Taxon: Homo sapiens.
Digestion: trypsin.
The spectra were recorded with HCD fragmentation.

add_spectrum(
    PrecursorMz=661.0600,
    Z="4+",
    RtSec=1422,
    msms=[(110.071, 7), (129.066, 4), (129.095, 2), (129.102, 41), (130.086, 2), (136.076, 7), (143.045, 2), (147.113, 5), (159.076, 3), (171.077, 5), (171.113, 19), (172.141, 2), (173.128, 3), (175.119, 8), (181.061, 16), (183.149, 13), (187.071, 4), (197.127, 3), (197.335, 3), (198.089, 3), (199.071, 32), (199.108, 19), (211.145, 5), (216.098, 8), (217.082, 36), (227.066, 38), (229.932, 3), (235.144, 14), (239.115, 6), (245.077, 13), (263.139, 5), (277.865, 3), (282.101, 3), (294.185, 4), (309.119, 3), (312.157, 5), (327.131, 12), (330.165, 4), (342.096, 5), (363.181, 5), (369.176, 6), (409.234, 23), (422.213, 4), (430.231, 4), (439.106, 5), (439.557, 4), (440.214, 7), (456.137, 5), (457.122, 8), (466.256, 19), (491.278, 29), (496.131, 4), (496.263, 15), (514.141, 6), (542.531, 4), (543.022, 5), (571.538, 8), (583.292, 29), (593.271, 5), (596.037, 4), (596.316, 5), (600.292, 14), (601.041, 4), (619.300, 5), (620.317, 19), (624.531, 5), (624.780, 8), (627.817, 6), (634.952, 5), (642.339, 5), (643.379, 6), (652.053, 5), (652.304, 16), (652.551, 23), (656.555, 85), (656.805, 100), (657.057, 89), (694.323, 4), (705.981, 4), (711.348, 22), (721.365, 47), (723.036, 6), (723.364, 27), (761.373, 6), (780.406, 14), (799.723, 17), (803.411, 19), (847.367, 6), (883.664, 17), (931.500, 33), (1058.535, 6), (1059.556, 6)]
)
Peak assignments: y1 (147.11); y4 (491.28); y5 (620.32); y6 (721.37); y8 (931.50); y8 2+ (466.26); y14 2+ (780.41); y16 3+ (596.32); y20 3+ (723.04); y21 3+ (761.37); b2 (245.08); y1-H2O (129.10); y1-NH3 (130.09); y13-NH3 2+ (723.36); b2-H2O (227.07); b3-NH3 (342.10); b4-H2O (456.14); b4-NH3 (457.12); b5-NH3 (514.14); a2 (217.08); parent-NH3 4+ (656.56); imm(H) (110.07); parent-NH3 4+ 13C (656.81); parent-NH3 4+ 13C2 (657.06)
Ranking: {"EDNDGEGHARPQSGMKPLTEGMRK as its M+1 isotope": 0.50, "EDN[+0.9840]DGEGHARPQSGMKPLTEGMRK": 0.40}
The extra dalton could be deamidation or an isotope peak.
Source protein: Diphthine methyltransferase (DPH7, Q9BTV6) | Protein positions: 382-405 | Species: Homo sapiens | Precursor neutral mass: 2640.211 Da (M+1 peak)